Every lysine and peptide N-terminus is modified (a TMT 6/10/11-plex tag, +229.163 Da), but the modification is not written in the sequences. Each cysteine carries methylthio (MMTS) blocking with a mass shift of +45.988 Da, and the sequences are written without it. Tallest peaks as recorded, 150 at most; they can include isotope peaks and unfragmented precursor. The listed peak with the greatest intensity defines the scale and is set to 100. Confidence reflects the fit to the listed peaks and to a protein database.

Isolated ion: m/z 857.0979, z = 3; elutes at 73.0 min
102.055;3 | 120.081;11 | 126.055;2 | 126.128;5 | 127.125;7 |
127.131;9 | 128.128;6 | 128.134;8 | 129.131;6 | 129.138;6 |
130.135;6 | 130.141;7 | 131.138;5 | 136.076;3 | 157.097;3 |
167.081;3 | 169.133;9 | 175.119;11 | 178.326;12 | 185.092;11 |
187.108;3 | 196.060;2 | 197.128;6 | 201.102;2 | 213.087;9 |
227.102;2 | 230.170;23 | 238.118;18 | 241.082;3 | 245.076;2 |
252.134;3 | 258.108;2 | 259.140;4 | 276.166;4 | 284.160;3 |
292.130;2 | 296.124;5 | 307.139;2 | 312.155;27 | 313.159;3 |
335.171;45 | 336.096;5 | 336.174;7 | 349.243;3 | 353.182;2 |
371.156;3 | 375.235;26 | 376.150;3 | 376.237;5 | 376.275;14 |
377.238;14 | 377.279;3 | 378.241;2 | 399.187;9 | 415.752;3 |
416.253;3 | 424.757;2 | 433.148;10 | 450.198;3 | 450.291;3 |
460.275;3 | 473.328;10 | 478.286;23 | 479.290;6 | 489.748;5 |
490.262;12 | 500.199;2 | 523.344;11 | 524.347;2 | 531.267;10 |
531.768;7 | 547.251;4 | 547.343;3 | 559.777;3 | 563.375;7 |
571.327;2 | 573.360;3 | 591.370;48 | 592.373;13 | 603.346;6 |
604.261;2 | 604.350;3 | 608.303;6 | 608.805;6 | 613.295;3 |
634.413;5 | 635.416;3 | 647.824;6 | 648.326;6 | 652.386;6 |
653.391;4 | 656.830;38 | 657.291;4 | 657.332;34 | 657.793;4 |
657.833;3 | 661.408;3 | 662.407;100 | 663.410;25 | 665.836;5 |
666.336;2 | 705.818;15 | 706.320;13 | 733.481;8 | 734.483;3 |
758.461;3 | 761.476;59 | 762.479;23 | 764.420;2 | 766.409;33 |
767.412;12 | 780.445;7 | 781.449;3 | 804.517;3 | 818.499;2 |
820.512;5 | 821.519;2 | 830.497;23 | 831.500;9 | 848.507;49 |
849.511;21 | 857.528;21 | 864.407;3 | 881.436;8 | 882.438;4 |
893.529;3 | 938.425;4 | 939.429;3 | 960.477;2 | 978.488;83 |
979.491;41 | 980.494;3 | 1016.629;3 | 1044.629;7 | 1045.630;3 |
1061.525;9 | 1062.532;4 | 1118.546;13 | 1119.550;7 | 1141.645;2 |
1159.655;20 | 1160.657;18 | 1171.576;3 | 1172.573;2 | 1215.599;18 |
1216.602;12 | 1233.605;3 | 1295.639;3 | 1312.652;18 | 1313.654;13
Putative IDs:
#1 FTLAVSPVDPPGT(ph)PDYIDVTR	99%
Modifications: phosphorylation on T13; Molecular formula: C111[13C]4H179N25[15N]O38P; Calculated monoisotopic mass: 2568.2716 Da; Bonds covered: 17 of 20; Protein match: Titin (Ttn, A2ASS6)
Annotation: [(175.119, "y1"), (276.166, "y2"), (375.235, "y3"), (490.262, "y4"), (603.346, "y5"), (766.409, "y6"), (881.436, "y7"), (978.488, "y8"), (489.748, "y8^2"), (657.291, "y11^2"), (705.818, "y12^2"), (377.238, "b1"), (478.286, "b2"), (591.370, "b3"), (662.407, "b4"), (761.476, "b5"), (848.507, "b6"), (1044.629, "b8"), (1159.655, "b9"), (259.140, "y2-17"), (864.407, "y7-17"), (960.477, "y8-18"), (1061.525, "y9-98"), (531.267, "y9-98^2"), (1118.546, "y10-98"), (559.777, "y10-98^2"), (1215.599, "y11-98"), (608.303, "y11-98^2"), (1312.652, "y12-98"), (656.830, "y12-98^2"), (460.275, "b2-18"), (573.360, "b3-18"), (830.497, "b6-18"), (1141.645, "b9-18"), (349.243, "a1"), (450.291, "a2"), (563.375, "a3"), (634.413, "a4"), (733.481, "a5"), (820.512, "a6"), (1016.629, "a8"), (157.097, "internal SP-28"), (167.081, "internal SP-18"), (169.133, "internal PV-28"), (185.092, "internal SP"), (187.108, "internal VS"), (197.128, "internal PV"), (213.087, "internal DP"), (252.134, "internal PPG"), (284.160, "internal VSP"), (312.155, "internal PVD"), (336.096, "internal PGT(ph)"), (376.150, "internal PDY"), (399.187, "internal SPVD"), (433.148, "internal PPGT(ph)"), (604.261, "internal PDYID"), (120.081, "immonium F"), (136.076, "immonium Y"), (230.170, "whole tag"), (126.128, "reporter ion"), (127.125, "reporter ion"), (127.131, "reporter ion"), (128.128, "reporter ion"), (128.134, "reporter ion"), (129.131, "reporter ion"), (129.138, "reporter ion"), (130.135, "reporter ion"), (130.141, "reporter ion"), (131.138, "reporter ion"), (313.159, "internal PVD isotope"), (376.237, "y3 isotope"), (378.241, "b1 isotope"), (479.290, "b2 isotope"), (531.768, "y9-98^2 isotope"), (592.373, "b3 isotope"), (604.350, "y5 isotope"), (608.805, "y11-98^2 isotope"), (635.416, "a4 isotope"), (657.332, "y12-98^2 isotope"), (657.793, "y11^2 isotope"), (657.833, "y12-98^2 2nd isotope"), (663.410, "b4 isotope"), (706.320, "y12^2 isotope"), (734.483, "a5 isotope"), (762.479, "b5 isotope"), (767.412, "y6 isotope"), (821.519, "a6 isotope"), (831.500, "b6-18 isotope"), (849.511, "b6 isotope"), (882.438, "y7 isotope"), (979.491, "y8 isotope"), (980.494, "y8 2nd isotope"), (1045.630, "b8 isotope"), (1062.532, "y9-98 isotope"), (1119.550, "y10-98 isotope"), (1160.657, "b9 isotope"), (1216.602, "y11-98 isotope"), (1313.654, "y12-98 isotope")]

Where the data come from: Sample organism: Mus musculus. Sample conditions: strain: C57BL/6J; material: quadriceps muscle; extract: TiO2 phosphopeptide enrichment (acetyl-lysine flow-through); sex: male; mixed groups: young, aged, aged + Corylin, pooled reference. Protease: trypsin. Instrument of acquisition: Orbitrap Fusion Lumos.